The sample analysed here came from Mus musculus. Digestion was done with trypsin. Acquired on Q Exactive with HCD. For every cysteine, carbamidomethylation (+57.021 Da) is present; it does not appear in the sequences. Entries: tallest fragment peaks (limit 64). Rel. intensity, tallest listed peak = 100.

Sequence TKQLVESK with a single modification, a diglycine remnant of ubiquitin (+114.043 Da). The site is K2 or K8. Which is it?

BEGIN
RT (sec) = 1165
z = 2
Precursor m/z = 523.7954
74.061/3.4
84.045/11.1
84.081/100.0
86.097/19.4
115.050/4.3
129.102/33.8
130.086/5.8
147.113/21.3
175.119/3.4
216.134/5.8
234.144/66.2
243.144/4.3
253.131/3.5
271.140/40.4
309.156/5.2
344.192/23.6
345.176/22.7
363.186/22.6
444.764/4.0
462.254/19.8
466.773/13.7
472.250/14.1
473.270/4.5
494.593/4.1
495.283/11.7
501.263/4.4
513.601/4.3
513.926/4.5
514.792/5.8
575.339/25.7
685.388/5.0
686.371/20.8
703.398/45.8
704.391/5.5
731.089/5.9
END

There is a fit between y(2) at 234.144, y(5) at 575.339 and y(6) at 703.398 and K2, and none between y(2) at 234.144, y(5) at 575.339 and y(6) at 703.398 and K8. Site = K2; peptide = TK(gg)QLVESK.

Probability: 0.99
Assignments: a(1) (74.061) | imm. E-H2O (84.045) | imm. K-NH3 (84.081) | imm. L/I (86.097) | y(1)-H2O (129.102) | y(1)-NH3 (130.086) | y(1) (147.113) | y(2)-H2O (216.134) | y(2) (234.144) | b(2) (344.192) | y(3)-H2O (345.176) | y(3) (363.186) | y(4) (462.254) | b(3) (472.250) | y(7)++ (473.270) | prec-H2O++ (514.792) | y(5) (575.339) | y(6)-H2O (685.388) | y(6)-NH3 (686.371) | y(6) (703.398)